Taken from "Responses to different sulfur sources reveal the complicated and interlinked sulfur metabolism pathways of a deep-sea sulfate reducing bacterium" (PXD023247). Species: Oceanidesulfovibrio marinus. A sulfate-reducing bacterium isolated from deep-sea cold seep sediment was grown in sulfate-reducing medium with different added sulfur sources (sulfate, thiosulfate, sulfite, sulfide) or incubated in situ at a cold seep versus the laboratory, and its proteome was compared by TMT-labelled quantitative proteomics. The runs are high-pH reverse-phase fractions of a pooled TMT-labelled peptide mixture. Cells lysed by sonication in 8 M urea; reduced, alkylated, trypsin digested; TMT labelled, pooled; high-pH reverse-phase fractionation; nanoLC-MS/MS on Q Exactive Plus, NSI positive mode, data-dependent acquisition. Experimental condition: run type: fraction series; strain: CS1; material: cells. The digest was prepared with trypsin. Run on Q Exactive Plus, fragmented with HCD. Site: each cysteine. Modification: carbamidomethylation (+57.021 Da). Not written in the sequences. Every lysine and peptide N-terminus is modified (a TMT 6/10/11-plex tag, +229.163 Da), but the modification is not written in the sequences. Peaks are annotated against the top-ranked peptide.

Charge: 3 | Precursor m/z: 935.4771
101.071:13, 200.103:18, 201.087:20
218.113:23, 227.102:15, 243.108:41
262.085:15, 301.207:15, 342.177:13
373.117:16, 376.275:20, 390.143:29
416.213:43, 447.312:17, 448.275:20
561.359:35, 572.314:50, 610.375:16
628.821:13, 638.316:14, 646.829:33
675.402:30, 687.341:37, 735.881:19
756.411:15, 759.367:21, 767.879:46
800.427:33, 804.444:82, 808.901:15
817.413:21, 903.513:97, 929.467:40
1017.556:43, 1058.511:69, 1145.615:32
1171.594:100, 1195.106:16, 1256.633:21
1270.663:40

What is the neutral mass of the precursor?
By the relation M = (m/z − 1.00728) × 3, M is 2803.409 Da.

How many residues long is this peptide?
The peptide is 22 residues long.

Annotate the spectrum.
[(101.071, "immonium Q"), (200.103, "y2-H2O"), (201.087, "y2-NH3"), (218.113, "y2"), (243.108, "NQ internal"), (262.085, "M[+15.9949]N internal"), (301.207, "b1"), (342.177, "VNQ internal"), (390.143, "NQM[+15.9949] internal"), (416.213, "y4"), (448.275, "b2"), (561.359, "b3"), (572.314, "y5"), (675.402, "b4"), (687.341, "y6"), (800.427, "y7"), (804.444, "b5"), (903.513, "b6"), (929.467, "y8"), (1017.556, "b7"), (1058.511, "y9"), (1145.615, "b8"), (1171.594, "y10"), (1195.106, "b18 2+"), (1270.663, "y11")]

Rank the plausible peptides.
- AFLNEVNQM[+15.9949]NQVIEELDRPTQA (0.99)

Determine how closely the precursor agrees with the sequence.
The calculated m/z is 935.4744, so the error is +2.9 ppm.